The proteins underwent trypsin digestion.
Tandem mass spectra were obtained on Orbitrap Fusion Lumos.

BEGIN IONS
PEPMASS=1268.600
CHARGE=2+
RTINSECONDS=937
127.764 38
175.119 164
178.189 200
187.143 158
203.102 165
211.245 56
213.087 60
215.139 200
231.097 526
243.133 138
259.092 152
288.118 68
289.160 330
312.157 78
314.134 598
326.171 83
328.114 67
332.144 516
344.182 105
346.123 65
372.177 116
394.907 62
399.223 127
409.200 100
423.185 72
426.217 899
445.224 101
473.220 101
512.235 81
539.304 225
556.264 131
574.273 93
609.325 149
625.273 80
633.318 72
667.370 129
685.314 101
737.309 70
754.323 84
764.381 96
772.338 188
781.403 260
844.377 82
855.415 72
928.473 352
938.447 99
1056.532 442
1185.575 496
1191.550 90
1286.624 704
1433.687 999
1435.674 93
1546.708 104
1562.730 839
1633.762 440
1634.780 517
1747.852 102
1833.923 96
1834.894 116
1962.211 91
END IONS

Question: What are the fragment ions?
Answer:
y1: 175.119
int TI-CO: 187.143
a2: 203.102
b2-H2O: 213.087
int TI: 215.139
b2: 231.097
int IE: 243.133
int EE: 259.092
y2: 289.160
b3-H2O: 314.134
int ETI-H2O: 326.171
int EES-H2O: 328.114
b3: 332.144
int ETI: 344.182
int EES: 346.123
int IEE: 372.177
y3: 426.217
b4: 445.224
int ETIE: 473.220
y4: 539.304
b5-H2O: 556.264
b5: 574.273
y6-NH3: 764.381
b7-H2O: 772.338
y6: 781.403
y7: 928.473
y8: 1056.532
y9: 1185.575
y10: 1286.624
y11: 1433.687
y12: 1562.730
y13: 1633.762

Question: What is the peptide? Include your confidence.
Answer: TETIEESLAEFTEQFNQLHNR (confidence 0.99)

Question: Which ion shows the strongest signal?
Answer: Ion: y11. m/z: 1433.687. Corresponds to the last 11 residues (FTEQFNQLHNR), charge 1+.

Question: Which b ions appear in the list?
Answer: b2, b3, b4 and b5.

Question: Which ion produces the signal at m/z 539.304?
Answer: That's y4 at m/z 539.304, in other words the last 4 residues (LHNR), charge 1+.